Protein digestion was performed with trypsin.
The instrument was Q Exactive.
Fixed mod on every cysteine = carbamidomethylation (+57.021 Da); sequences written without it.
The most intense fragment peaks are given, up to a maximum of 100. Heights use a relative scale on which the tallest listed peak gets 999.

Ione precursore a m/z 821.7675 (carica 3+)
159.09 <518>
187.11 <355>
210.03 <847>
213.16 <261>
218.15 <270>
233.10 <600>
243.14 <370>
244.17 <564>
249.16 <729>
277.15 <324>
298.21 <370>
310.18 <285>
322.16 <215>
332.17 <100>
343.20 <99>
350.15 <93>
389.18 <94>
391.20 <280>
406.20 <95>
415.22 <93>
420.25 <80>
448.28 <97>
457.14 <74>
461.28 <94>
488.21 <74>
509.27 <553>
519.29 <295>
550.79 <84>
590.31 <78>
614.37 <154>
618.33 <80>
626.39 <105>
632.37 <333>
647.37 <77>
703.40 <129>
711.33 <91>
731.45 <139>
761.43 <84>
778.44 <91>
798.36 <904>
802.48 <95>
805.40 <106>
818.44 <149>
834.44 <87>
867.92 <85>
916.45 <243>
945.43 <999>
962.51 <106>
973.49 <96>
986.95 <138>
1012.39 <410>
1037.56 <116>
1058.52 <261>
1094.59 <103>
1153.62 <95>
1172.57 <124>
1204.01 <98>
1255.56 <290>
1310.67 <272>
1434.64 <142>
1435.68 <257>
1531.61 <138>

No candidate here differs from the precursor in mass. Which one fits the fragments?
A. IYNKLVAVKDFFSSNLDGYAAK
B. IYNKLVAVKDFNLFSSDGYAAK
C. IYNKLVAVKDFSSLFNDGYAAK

Final answer: B, IYNKLVAVKDFNLFSSDGYAAK.

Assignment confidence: 0.99
Peak labels: y9 at 945.43 | y8 at 798.36 | a2 at 249.16 | y5 at 509.27 | int NK at 243.14 | b5 at 632.37 | b2 at 277.15 | b4 at 519.29 | b3 at 391.20 | y2 at 218.15 | int LV at 213.16 | y10 at 1058.52 | y17^2+ at 916.45 | b5-H2O at 614.37 | y13 at 1434.64 | b6 at 731.45 | b12^2+ at 703.40 | y11 at 1172.57 | int VKD at 343.20 | b7 at 802.48 | y7 at 711.33